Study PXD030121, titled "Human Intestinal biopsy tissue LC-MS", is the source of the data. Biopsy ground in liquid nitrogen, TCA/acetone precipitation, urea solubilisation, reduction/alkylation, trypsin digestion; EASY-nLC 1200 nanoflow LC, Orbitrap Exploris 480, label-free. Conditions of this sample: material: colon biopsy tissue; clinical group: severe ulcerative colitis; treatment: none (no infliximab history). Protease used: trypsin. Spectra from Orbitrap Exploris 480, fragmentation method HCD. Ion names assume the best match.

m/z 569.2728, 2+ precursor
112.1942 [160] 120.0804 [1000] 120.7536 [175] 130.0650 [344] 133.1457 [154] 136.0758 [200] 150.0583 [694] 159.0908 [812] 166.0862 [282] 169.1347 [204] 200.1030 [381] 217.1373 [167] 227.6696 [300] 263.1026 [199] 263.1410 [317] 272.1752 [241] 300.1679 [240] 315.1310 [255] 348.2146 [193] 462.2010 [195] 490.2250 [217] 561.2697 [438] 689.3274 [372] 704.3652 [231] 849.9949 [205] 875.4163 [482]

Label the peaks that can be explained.
150.0583 is y1 +M | 263.1410 is y2 +L | 200.1030 is b2 +AQ | 315.1310 is b3 +D | 462.2010 is b4 +F | 561.2697 is b5 +V | 689.3274 is b6 +Q | 875.4163 is b7 +W | 263.1026 is internal-DF | 120.0804 is imm. F | 159.0908 is imm. W

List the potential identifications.
AQDFVQWLM (0.99)

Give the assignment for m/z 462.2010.
m/z 462.2010 is assigned as b4, that is, the first 4 residues (AQDF), charge 1+.

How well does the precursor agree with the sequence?
We calculate m/z 569.2735, so the error is -1.2 ppm.

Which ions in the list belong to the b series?
b2, b3, b4, b5, b6 and b7.

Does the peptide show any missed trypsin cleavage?
Missed cleavages: none.